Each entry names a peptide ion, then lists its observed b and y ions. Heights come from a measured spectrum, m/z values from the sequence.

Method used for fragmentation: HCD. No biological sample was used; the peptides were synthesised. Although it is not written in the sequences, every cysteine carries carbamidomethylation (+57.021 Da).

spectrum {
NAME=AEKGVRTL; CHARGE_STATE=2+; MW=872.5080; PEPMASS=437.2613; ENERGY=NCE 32
* 132.102 -> 3 "y1+"
* 201.087 -> 9 "b2+"
* 233.150 -> 1 "y2+"
* 321.190 -> 2 "b6++"
* 337.221 -> 27 "y6++"
* 386.203 -> 2 "b4+"
* 389.251 -> 6 "y3+"
* 488.319 -> 7 "y4+"
* 545.341 -> 100 "y5+"
* 673.436 -> 48 "y6+"
* 802.478 -> 5 "y7+"
}

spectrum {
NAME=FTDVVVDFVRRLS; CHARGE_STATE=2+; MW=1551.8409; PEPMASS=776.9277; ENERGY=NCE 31
* 249.123 -> 7 "b2+"
* 364.150 -> 25 "b3+"
* 375.235 -> 6 "y3+"
* 389.240 -> 68 "y6++"
* 446.754 -> 4 "y7++"
* 463.219 -> 24 "b4+"
* 496.288 -> 5 "y8++"
* 531.336 -> 2 "y4+"
* 545.822 -> 6 "y9++"
* 562.287 -> 18 "b5+"
* 595.356 -> 100 "y10++"
* 652.870 -> 11 "y11++"
* 661.356 -> 4 "b6+"
* 667.864 -> 24 "b11++"
* 703.394 -> 7 "y12++"
* 724.406 -> 20 "b12++"
* 892.500 -> 4 "y7+"
* 991.568 -> 6 "y8+"
* 1090.637 -> 4 "y9+"
}

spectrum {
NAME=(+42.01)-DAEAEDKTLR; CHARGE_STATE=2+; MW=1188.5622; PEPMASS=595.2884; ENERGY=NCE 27
* 175.119 -> 9 "y1+"
* 229.082 -> 23 "b2+"
* 288.203 -> 4 "y2+"
* 316.690 -> 2 "y5++"
* 358.124 -> 32 "b3+"
* 381.211 -> 2 "y6++"
* 389.251 -> 9 "y3+"
* 416.730 -> 30 "y7++"
* 429.162 -> 17 "b4+"
* 481.251 -> 15 "y8++"
* 516.770 -> 100 "y9++"
* 517.346 -> 19 "y4+"
* 558.204 -> 4 "b5+"
* 632.373 -> 22 "y5+"
* 761.415 -> 28 "y6+"
* 832.452 -> 41 "y7+"
* 902.374 -> 2 "b8+"
* 961.495 -> 8 "y8+"
* 1015.458 -> 3 "b9+"
* 1032.532 -> 2 "y9+"
}

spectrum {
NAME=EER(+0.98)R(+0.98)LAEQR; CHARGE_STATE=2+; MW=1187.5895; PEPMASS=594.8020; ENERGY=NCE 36
* 175.119 -> 17 "y1+"
* 259.092 -> 8 "b2+"
* 303.178 -> 46 "y2+"
* 308.674 -> 3 "y5++"
* 416.178 -> 2 "b3+"
* 432.220 -> 33 "y3+"
* 503.257 -> 100 "y4+"
* 616.341 -> 99 "y5+"
* 773.426 -> 10 "y6+"
* 930.512 -> 1 "y7+"
}

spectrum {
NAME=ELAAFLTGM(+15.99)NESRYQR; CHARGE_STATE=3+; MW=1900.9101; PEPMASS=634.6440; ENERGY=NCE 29
* 175.119 -> 8 "y1+"
* 243.134 -> 25 "b2+"
* 314.171 -> 14 "b3+"
* 355.191 -> 2 "y5++"
* 385.208 -> 6 "b4+"
* 466.241 -> 2 "y3+"
* 476.733 -> 3 "y7++"
* 532.277 -> 3 "b5+"
* 550.251 -> 2 "y8++"
* 578.762 -> 29 "y9++"
* 629.286 -> 80 "y10++"
* 685.828 -> 100 "y11++"
* 709.374 -> 3 "y5+"
* 718.846 -> 2 "b13++"
* 759.362 -> 86 "y12++"
* 794.880 -> 48 "y13++"
* 830.399 -> 84 "y14++"
* 886.941 -> 2 "y15++"
}

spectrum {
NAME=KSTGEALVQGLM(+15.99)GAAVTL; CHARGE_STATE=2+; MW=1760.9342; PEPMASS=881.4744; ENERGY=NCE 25
* 132.102 -> 1 "y1+"
* 216.134 -> 2 "b2+"
* 233.150 -> 46 "y2+"
* 317.182 -> 2 "b3+"
* 332.218 -> 11 "y3+"
* 403.255 -> 6 "y4+"
* 503.246 -> 9 "b5+"
* 531.314 -> 4 "y6+"
* 542.803 -> 3 "b11++"
* 574.283 -> 17 "b6+"
* 616.321 -> 22 "b12++"
* 644.832 -> 20 "b13++"
* 678.349 -> 8 "y7+"
* 680.350 -> 57 "b14++"
* 687.367 -> 29 "b7+"
* 715.869 -> 100 "b15++"
* 765.403 -> 43 "b16++"
* 786.436 -> 49 "b8+"
* 815.927 -> 38 "b17++"
* 848.455 -> 7 "y9+"
* 914.494 -> 25 "b9+"
* 971.516 -> 5 "b10+"
* 976.513 -> 13 "y10+"
* 1075.582 -> 6 "y11+"
* 1084.600 -> 15 "b11+"
* 1231.635 -> 11 "b12+"
* 1288.657 -> 3 "b13+"
* 1359.694 -> 10 "b14+"
* 1430.731 -> 11 "b15+"
* 1529.799 -> 5 "b16+"
}

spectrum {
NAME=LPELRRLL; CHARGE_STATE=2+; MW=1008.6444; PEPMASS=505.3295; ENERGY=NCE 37
* 132.102 -> 4 "y1+"
* 211.144 -> 3 "b2+"
* 279.198 -> 9 "y4++"
* 335.740 -> 17 "y5++"
* 340.187 -> 3 "b3+"
* 383.240 -> 7 "b6++"
* 400.261 -> 2 "y6++"
* 401.287 -> 4 "y3+"
* 439.782 -> 3 "b7++"
* 448.787 -> 100 "y7++"
* 609.372 -> 1 "b5+"
* 765.473 -> 3 "b6+"
* 799.515 -> 2 "y6+"
* 896.568 -> 5 "y7+"
}

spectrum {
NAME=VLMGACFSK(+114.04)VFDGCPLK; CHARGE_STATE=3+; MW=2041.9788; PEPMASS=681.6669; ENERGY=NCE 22
* 147.113 -> 2 "y1+"
* 213.160 -> 26 "b2+"
* 344.200 -> 2 "b3+"
* 357.250 -> 3 "y3+"
* 401.222 -> 1 "b4+"
* 418.702 -> 2 "y7++"
* 468.236 -> 1 "y8++"
* 472.259 -> 1 "b5+"
* 554.768 -> 2 "b9++"
* 574.302 -> 4 "y5+"
* 589.305 -> 2 "y9++"
* 604.302 -> 2 "b10++"
* 632.289 -> 1 "b6+"
* 632.821 -> 2 "y10++"
* 689.329 -> 7 "y6+"
* 706.356 -> 4 "y11++"
* 779.358 -> 1 "b7+"
* 786.371 -> 7 "y12++"
* 821.889 -> 5 "y13++"
* 836.397 -> 15 "y7+"
* 850.400 -> 35 "y14++"
* 915.920 -> 100 "y15++"
* 935.466 -> 6 "y8+"
* 972.462 -> 11 "y16++"
* 1108.528 -> 1 "b9+"
* 1264.635 -> 2 "y10+"
* 1411.704 -> 1 "y11+"
}

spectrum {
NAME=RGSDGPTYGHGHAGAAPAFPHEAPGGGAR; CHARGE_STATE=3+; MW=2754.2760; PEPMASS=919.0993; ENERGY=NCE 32
* 175.119 -> 7 "y1+"
* 416.189 -> 67 "b4+"
* 426.210 -> 16 "y9++"
* 474.736 -> 18 "y10++"
* 514.273 -> 30 "y6+"
* 514.731 -> 7 "b10++"
* 543.242 -> 12 "b11++"
* 548.270 -> 6 "y11++"
* 585.310 -> 33 "y7+"
* 611.771 -> 41 "b12++"
* 632.315 -> 23 "y13++"
* 647.290 -> 30 "b13++"
* 675.800 -> 43 "b14++"
* 711.319 -> 92 "b15++"
* 714.353 -> 14 "y8+"
* 731.863 -> 4 "y16++"
* 746.837 -> 100 "b16++"
* 795.364 -> 7 "b17++"
* 830.882 -> 26 "b18++"
* 834.374 -> 12 "b8+"
* 851.412 -> 13 "y9+"
* 864.422 -> 9 "y19++"
* 891.396 -> 19 "b9+"
* 904.417 -> 21 "b19++"
* 948.465 -> 90 "y10+"
* 1021.472 -> 4 "b21++"
* 1028.454 -> 23 "b10+"
* 1042.994 -> 6 "y22++"
* 1085.476 -> 20 "b11+"
* 1085.994 -> 6 "b22++"
* 1095.533 -> 13 "y11+"
* 1121.512 -> 11 "b23++"
* 1166.570 -> 8 "y12+"
* 1170.554 -> 27 "y25++"
* 1222.535 -> 9 "b12+"
* 1263.623 -> 99 "y13+"
* 1334.660 -> 23 "y14+"
* 1405.697 -> 9 "y15+"
* 1462.719 -> 25 "y16+"
* 1492.668 -> 7 "b16+"
* 1533.756 -> 13 "y17+"
}

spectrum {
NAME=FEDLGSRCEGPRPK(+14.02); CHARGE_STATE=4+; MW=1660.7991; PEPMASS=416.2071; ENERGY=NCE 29
* 256.171 -> 1 "y4++"
* 277.118 -> 5 "b2+"
* 284.682 -> 3 "y5++"
* 386.533 -> 5 "y10+++"
* 392.145 -> 2 "b3+"
* 424.228 -> 7 "y11+++"
* 462.570 -> 2 "y12+++"
* 507.269 -> 3 "y8++"
* 511.335 -> 6 "y4+"
* 550.785 -> 13 "y9++"
* 562.251 -> 2 "b5+"
* 568.357 -> 7 "y5+"
* 579.296 -> 100 "y10++"
* 635.838 -> 18 "y11++"
* 693.351 -> 8 "y12++"
* 697.399 -> 1 "y6+"
* 857.430 -> 1 "y7+"
}

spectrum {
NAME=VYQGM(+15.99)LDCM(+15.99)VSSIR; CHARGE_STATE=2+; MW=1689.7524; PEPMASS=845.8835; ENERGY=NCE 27
* 175.119 -> 28 "y1+"
* 263.139 -> 35 "b2+"
* 288.203 -> 13 "y2+"
* 375.235 -> 28 "y3+"
* 391.198 -> 24 "b3+"
* 448.219 -> 13 "b4+"
* 462.267 -> 71 "y4+"
* 548.760 -> 2 "y9++"
* 561.336 -> 20 "y5+"
* 595.254 -> 10 "b5+"
* 622.278 -> 9 "y10++"
* 650.788 -> 8 "y11++"
* 708.371 -> 18 "y6+"
* 714.818 -> 55 "y12++"
* 796.349 -> 36 "y13++"
* 823.365 -> 7 "b7+"
* 868.402 -> 44 "y7+"
* 983.428 -> 85 "y8+"
* 1096.513 -> 56 "y9+"
* 1130.432 -> 2 "b9+"
* 1229.500 -> 3 "b10+"
* 1243.548 -> 19 "y10+"
* 1300.569 -> 100 "y11+"
* 1428.628 -> 18 "y12+"
}

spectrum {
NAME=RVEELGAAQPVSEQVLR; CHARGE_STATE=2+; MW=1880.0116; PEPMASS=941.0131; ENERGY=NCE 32
* 175.119 -> 82 "y1+"
* 256.177 -> 7 "b2+"
* 385.219 -> 39 "b3+"
* 514.262 -> 50 "b4+"
* 515.330 -> 54 "y4+"
* 526.280 -> 4 "b10++"
* 575.814 -> 4 "b11++"
* 627.346 -> 18 "b5+"
* 684.367 -> 7 "b6+"
* 731.405 -> 4 "y6+"
* 755.405 -> 21 "b7+"
* 826.442 -> 29 "b8+"
* 927.526 -> 54 "y8+"
* 954.500 -> 100 "b9+"
* 1055.584 -> 7 "y9+"
* 1126.621 -> 18 "y10+"
* 1150.621 -> 25 "b11+"
* 1366.696 -> 29 "b13+"
* 1494.755 -> 7 "b14+"
* 1496.807 -> 18 "y14+"
* 1706.907 -> 14 "b16+"
}

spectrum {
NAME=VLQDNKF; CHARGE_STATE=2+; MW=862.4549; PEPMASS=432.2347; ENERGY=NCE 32
* 166.086 -> 100 "y1+"
* 213.160 -> 43 "b2+"
* 294.181 -> 47 "y2+"
* 408.224 -> 44 "y3+"
* 523.251 -> 34 "y4+"
* 651.310 -> 55 "y5+"
* 764.394 -> 37 "y6+"
}

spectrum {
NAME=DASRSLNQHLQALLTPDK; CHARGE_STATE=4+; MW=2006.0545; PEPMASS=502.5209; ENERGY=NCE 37
* 147.113 -> 21 "y1+"
* 180.100 -> 5 "y3++"
* 187.071 -> 8 "b2+"
* 230.624 -> 2 "y4++"
* 262.140 -> 32 "y2+"
* 359.193 -> 100 "y3+"
* 372.685 -> 1 "b7++"
* 430.204 -> 2 "b4+"
* 436.715 -> 3 "b8++"
* 460.240 -> 34 "y4+"
* 505.244 -> 58 "b9++"
* 517.237 -> 4 "b5+"
* 561.786 -> 39 "b10++"
* 573.324 -> 17 "y5+"
* 607.671 -> 2 "y16+++"
* 625.815 -> 88 "b11++"
* 630.321 -> 6 "b6+"
* 661.334 -> 52 "b12++"
* 717.876 -> 4 "b13++"
* 744.363 -> 8 "b7+"
* 757.445 -> 4 "y7+"
* 774.418 -> 1 "b14++"
* 867.487 -> 2 "y15++"
* 872.422 -> 33 "b8+"
* 885.504 -> 2 "y8+"
* 998.588 -> 2 "y9+"
* 1009.481 -> 9 "b9+"
* 1122.565 -> 3 "b10+"
}